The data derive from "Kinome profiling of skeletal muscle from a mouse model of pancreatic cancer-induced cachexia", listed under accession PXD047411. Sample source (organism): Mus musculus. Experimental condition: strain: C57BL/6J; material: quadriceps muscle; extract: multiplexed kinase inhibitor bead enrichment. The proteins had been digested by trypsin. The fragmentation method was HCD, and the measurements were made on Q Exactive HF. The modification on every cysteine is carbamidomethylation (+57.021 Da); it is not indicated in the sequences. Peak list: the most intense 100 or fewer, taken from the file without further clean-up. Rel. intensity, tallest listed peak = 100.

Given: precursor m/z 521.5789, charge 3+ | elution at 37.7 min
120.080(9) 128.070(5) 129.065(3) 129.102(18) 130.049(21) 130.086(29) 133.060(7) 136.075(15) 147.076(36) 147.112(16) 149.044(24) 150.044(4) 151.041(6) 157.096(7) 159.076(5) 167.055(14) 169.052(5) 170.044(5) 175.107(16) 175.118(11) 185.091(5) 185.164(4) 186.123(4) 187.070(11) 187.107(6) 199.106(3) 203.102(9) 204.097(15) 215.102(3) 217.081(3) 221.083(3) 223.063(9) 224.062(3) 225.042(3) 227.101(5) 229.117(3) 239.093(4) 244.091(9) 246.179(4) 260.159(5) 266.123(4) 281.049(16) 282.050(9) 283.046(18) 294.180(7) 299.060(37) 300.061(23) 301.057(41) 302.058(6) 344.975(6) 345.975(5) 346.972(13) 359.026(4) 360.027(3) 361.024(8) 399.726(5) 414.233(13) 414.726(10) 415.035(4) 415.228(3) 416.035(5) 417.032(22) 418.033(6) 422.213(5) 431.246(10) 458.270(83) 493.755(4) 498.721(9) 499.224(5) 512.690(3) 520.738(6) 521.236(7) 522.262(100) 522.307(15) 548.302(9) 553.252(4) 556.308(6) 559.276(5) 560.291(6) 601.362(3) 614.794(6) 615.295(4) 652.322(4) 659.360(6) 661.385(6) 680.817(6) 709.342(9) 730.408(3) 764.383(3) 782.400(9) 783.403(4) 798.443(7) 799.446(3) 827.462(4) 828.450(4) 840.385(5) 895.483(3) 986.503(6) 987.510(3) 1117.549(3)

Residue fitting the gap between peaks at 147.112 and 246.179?
A gap of 99.067 fits valine (V), residue mass 99.068.

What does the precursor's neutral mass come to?
1561.715 Da; that is (m/z − 1.00728) times 3.

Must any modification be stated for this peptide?
No reportable modification.

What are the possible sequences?
TTDQMGMHISSQVK 0.99

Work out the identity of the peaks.
y1 at 147.112, y2 at 246.179, y5 at 548.302, y6 at 661.385, y7 at 798.443, y7^2 at 399.726, y9 at 986.503, y9^2 at 493.755, y10 at 1117.549, y10^2 at 559.276, y12^2 at 680.817, b2 at 203.102, y1-18 at 129.102, y1-17 at 130.086, y11-17^2 at 614.794, b2-18 at 185.091, a2 at 175.107, y11-17^2 13C at 615.295, y7 13C at 799.446, y9 13C at 987.510